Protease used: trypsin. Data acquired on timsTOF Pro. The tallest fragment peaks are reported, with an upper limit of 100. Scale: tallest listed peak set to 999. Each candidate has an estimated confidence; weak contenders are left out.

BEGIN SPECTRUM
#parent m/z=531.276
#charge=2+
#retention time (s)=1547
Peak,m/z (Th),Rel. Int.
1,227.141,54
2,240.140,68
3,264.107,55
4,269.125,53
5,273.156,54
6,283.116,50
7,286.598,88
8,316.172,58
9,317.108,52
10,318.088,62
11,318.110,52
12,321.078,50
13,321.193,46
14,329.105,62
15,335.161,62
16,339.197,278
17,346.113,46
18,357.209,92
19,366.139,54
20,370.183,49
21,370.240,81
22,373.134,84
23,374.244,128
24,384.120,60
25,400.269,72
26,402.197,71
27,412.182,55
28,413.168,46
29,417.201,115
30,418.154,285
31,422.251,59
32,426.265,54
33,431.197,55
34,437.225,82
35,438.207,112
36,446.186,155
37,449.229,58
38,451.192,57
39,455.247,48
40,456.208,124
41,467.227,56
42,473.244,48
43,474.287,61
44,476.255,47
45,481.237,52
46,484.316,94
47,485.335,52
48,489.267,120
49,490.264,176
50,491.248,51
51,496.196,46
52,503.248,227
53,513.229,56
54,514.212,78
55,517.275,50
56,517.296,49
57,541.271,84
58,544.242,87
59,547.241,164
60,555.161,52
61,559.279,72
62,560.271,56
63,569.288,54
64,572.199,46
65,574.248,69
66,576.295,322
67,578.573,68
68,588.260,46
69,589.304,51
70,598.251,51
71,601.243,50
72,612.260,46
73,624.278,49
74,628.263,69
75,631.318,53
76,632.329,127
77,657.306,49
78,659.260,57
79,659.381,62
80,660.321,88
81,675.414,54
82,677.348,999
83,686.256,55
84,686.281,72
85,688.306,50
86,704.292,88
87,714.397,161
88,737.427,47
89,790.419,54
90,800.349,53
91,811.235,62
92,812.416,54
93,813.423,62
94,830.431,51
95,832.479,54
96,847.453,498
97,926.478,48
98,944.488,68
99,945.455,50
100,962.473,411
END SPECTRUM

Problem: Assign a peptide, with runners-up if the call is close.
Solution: VDGITSDNLK - near certain

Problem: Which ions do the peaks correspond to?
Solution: 374.24 = y3 | 489.27 = y4 | 576.30 = y5 | 677.35 = y6 | 790.42 = y7 | 847.45 = y8 | 962.47 = y9 | 688.31 = b7 | 357.21 = y3-NH3 | 559.28 = y5-NH3 | 660.32 = y6-NH3 | 830.43 = y8-NH3 | 945.46 = y9-NH3 | 317.11 = SDN internal | 418.15 = TSDN internal

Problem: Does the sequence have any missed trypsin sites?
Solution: It has none.

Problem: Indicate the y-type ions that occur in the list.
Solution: y3, y4, y5, y6, y7, y8 and y9.